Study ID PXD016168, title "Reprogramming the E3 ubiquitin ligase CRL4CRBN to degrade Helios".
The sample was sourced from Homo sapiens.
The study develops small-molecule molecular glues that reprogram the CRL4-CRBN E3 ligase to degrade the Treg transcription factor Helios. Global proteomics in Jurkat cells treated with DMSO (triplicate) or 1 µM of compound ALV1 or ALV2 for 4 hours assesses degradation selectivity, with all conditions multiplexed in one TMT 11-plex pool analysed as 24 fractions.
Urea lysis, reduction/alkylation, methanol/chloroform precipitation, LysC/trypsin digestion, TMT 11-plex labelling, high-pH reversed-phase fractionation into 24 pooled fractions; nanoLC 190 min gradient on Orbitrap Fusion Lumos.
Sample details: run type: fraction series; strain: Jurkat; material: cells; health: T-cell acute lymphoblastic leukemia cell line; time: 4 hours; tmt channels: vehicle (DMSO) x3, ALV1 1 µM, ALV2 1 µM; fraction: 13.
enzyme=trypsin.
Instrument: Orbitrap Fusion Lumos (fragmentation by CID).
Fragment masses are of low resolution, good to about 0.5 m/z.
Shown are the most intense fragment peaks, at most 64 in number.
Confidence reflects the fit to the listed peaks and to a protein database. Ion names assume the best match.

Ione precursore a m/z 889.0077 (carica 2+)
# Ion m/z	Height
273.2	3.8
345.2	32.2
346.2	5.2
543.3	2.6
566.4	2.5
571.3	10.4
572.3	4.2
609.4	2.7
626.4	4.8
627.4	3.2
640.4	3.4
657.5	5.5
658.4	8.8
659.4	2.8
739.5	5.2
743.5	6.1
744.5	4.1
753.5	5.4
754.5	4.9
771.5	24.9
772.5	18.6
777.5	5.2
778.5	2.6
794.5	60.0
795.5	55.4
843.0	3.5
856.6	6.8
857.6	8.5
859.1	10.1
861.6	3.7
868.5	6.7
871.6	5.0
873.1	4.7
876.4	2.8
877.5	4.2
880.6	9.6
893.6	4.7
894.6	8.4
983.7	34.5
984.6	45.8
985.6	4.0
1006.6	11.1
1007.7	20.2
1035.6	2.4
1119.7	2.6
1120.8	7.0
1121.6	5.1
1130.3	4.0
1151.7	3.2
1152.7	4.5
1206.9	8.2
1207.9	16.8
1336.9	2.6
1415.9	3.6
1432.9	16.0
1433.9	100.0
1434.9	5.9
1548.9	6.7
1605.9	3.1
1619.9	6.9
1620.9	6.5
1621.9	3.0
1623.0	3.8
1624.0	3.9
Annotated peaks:
y6 626.4
y8 794.5
y9 893.6
y10 1006.6
y11 1119.7
y12 1206.9
y14 1432.9
b1 345.2
b3 571.3
b4 658.4
b5 771.5
b7 983.7
b9 1151.7
y6-NH3 609.4
y8-NH3 777.5
y14-NH3 1415.9
b4-H2O 640.4
b5-H2O 753.5
a3 543.3
a5 743.5
a6 856.6
b3 isotope 572.3
b4 isotope 659.4
y8-NH3 isotope 778.5
Call: [TMT6plex]-DPESLLVPAPLSGPR
Match confidence: almost certain, 99%
Other candidates: none close
Calculated mass: 1775.9984 Da | Error: +1.4 ppm | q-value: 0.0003 | Protein match: Nonsense-mediated mRNA decay factor SMG8 (SMG8, Q8ND04) | Location: 363-377